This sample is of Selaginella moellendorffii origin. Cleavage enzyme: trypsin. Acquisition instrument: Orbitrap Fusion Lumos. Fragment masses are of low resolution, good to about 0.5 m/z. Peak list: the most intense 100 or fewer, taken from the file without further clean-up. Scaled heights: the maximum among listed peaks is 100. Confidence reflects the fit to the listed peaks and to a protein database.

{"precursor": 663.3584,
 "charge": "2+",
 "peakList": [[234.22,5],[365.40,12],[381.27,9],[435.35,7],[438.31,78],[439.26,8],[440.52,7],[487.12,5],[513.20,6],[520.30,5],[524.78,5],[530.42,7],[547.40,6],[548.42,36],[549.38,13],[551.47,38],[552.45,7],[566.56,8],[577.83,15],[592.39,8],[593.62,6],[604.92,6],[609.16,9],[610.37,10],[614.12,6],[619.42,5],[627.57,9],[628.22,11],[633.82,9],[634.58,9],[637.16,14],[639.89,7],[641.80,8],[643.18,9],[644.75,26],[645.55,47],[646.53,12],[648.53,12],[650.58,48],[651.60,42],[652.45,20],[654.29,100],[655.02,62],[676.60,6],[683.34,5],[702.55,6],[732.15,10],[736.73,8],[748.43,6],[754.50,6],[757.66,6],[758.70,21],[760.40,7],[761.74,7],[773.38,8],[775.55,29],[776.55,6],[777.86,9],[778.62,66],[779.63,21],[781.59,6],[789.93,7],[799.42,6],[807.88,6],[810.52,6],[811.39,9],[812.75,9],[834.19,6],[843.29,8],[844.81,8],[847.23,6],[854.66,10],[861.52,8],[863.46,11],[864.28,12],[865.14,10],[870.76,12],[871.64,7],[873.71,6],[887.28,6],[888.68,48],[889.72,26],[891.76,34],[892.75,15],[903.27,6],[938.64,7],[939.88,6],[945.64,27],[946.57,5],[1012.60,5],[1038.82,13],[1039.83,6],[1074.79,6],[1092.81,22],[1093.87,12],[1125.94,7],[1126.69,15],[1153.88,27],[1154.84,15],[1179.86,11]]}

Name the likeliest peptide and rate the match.
1) ATDFLQVLGFSK, 99%

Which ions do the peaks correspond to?
234.22 y2
381.27 y3
435.35 b4
438.31 y4
439.26 y4+i
530.42 b5-18
548.42 b5
549.38 b5+i
551.47 y5
552.45 y5+i
628.22 y11(2+)
648.53 a6
650.58 y6
654.29 parent-18(2+)
676.60 b6
775.55 b7
776.55 b7+i
778.62 y7
779.63 y7+i
873.71 y8-18
888.68 b8
889.72 b8+i
891.76 y8
892.75 y8+i
945.64 b9
946.57 b9+i
1038.82 y9
1039.83 y9+i
1074.79 b10-18
1092.81 b10
1093.87 b10+i
1153.88 y10
1154.84 y10+i
1179.86 b11